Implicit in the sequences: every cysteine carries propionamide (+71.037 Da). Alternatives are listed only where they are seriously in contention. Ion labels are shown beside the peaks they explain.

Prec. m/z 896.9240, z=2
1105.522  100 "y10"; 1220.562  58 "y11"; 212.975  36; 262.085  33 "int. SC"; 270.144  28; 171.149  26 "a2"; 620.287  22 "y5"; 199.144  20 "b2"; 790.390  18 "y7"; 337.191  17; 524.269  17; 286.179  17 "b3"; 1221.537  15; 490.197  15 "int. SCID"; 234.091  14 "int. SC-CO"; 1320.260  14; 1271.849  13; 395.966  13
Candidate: VVSCIDPSMGLSEEQK
ID confidence: 0.90
Alternatives: none
Chemical formula: C74H125N19O28S2
Monoisotopic mass: 1791.8383 Da
Precursor mass error: -2.7 ppm
From protein: Isobutyryl-CoA dehydrogenase, mitochondrial (ACAD8, Q0NXR6)
Residues: 32-47
Protein's organism: Bos taurus
Observed mass: 1791.833 Da
Termini: one end was not made by the enzyme
Order not shown by the fragments: C4-I5, P7-M9, G10-L11, S12-K16

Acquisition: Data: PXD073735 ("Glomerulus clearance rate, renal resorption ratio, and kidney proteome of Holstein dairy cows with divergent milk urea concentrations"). Sample species: Bos taurus. Sample details: strain: German Holstein; material: kidney cortex and medulla; medium: total mixed ration, 15% crude protein. Proteins were subjected to digestion with trypsin. Measurements were performed with Q Exactive HF as the instrument.